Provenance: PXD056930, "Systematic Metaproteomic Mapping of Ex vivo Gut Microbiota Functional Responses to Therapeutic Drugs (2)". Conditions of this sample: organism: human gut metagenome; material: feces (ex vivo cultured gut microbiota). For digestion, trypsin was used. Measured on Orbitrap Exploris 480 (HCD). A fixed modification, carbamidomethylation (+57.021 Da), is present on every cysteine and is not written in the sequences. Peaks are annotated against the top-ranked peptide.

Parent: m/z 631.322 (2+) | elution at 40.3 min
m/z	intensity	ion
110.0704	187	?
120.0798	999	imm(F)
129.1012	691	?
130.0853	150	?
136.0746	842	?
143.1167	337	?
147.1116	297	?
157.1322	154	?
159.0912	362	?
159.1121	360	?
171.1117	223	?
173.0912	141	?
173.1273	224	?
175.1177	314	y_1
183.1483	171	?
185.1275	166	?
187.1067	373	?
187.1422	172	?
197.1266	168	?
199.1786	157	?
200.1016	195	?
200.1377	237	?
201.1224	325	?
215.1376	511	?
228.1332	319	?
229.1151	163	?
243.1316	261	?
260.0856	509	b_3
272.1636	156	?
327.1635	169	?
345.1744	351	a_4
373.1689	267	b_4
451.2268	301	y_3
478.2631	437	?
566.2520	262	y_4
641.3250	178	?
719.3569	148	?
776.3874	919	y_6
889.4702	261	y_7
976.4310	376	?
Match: SDGIIPLN[Deamidated]EFR
How sure: near certain, 99%
Theoretical neutral mass: 1260.6350 Da | Matched intensity: 33% | Bond coverage: 6 of 10 | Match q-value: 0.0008